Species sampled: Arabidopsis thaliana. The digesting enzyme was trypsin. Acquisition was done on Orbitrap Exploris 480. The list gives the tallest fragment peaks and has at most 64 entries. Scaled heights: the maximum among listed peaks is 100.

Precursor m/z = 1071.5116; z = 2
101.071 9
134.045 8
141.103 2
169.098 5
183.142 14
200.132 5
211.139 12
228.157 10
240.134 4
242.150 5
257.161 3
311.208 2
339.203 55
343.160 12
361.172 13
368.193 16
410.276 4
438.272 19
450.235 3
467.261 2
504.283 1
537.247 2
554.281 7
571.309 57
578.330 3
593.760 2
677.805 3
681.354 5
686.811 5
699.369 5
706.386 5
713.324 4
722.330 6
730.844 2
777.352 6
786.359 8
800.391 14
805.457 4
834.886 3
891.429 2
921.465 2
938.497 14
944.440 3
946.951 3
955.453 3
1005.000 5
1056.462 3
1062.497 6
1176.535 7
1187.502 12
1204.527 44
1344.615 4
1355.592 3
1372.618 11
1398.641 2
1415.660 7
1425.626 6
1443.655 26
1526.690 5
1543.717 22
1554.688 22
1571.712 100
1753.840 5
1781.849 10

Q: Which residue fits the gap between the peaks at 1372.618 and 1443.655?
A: The gap comes to 71.037. The residue that fits is alanine (A), residue mass 71.037.

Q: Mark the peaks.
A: 134.045 [y1] | 361.172 [y3] | 571.309 [y5] | 699.369 [y6] | 938.497 [y9] | 800.391 [b7] | 944.440 [b9] | 537.247 [b10^2] | 1204.527 [b11] | 1372.618 [b13] | 686.811 [b13^2] | 1443.655 [b14] | 722.330 [b14^2] | 1571.712 [b15] | 786.359 [b15^2] | 834.886 [b16^2] | 1781.849 [b17] | 891.429 [b17^2] | 955.453 [b18^2] | 1005.000 [b19^2] | 343.160 [y3-18] | 554.281 [y5-17] | 681.354 [y6-18] | 921.465 [y9-17] | 1056.462 [b10-17] | 1187.502 [b11-17] | 593.760 [b11-18^2] | 1355.592 [b13-17] | 677.805 [b13-18^2] | 713.324 [b14-18^2] | 1554.688 [b15-17] | 777.352 [b15-18^2] | 946.951 [b18-17^2] | 101.071 [a1] | 1176.535 [a11] | 1344.615 [a13] | 1415.660 [a14] | 1543.717 [a15] | 1062.497 [p-18^2] | 141.103 [int. PA-28] | 169.098 [int. PA] | 240.134 [int. PAA] | 242.150 [int. LQ] | 339.203 [int. QPL] | 368.193 [int. PAAQ] | 438.272 [int. PLQV] | 467.261 [int. QPLQ] | 578.330 [int. PAAQPL]

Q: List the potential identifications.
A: QTAERVDGSEMPAAQPLQVD
ID confidence: 0.99

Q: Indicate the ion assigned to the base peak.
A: m/z 1571.712 corresponds to b15, i.e. the first 15 residues (QTAERVDGSEMPAAQ), charge 1+.

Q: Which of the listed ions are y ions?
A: y1, y3, y5, y6 and y9.

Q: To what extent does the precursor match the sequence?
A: The expected m/z is 1071.5102, making the error +1.3 ppm.